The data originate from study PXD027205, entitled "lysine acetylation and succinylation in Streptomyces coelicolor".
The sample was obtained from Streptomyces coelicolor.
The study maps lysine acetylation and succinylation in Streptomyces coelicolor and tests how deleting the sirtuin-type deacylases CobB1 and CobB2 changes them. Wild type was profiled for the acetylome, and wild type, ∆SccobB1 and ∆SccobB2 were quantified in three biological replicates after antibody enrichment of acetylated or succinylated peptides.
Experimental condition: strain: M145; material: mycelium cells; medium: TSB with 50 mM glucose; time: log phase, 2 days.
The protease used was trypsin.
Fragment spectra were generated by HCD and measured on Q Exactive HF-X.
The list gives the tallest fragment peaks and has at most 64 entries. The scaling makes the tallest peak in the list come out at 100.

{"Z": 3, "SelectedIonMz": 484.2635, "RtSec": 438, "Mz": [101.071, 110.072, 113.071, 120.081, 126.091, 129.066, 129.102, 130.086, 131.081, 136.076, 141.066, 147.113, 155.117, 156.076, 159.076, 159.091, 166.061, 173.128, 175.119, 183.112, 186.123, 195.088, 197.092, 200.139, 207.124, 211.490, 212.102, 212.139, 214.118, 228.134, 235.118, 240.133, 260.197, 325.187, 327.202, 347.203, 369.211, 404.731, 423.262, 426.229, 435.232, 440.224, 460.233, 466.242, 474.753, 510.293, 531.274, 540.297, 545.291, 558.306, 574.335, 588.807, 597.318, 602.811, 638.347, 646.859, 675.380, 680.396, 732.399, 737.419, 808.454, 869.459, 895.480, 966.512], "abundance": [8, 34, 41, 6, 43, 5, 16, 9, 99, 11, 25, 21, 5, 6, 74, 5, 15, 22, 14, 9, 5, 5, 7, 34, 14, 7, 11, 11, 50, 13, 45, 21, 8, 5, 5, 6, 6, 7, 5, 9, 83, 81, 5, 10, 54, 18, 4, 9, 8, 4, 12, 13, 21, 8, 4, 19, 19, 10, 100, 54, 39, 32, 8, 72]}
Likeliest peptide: GTVNLPHGTGK[+42.0106]TAR [firm, 99%]
Mods: acetylation on K11
Calculated monoisotopic mass: 1449.7688 Da
Mass error: -0.1 ppm
Explained intensity: 66%
Bonds covered: 10 of 13
Source protein: Large ribosomal subunit protein uL1 (rplA, P48950)
Taxon: Streptomyces coelicolor
Measured neutral mass: 1449.769 Da
What each peak is: 175.119: y1+, 347.203: y3+, 574.335: y5+, 675.380: y6+, 732.399: y7+, 869.459: y8+, 435.232: y8++, 966.512: y9+, 540.297: y10++, 597.318: y11++, 646.859: y12++, 159.076: b2+, 426.229: y8-H2O++, 474.753: y9-H2O++, 588.807: y11-NH3++, 638.347: y12-NH3++, 141.066: b2-H2O+, 240.133: b3-H2O+, 131.081: a2+, 186.123: int VN-CO, 195.088: int HG, 200.139: int NL-CO, 207.124: int PH-CO, 214.118: int VN, 228.134: int NL, 235.118: int PH, 325.187: int NLP, 327.202: int VNL, 110.072: immonium H, 126.091: immonium K(ac)-NH3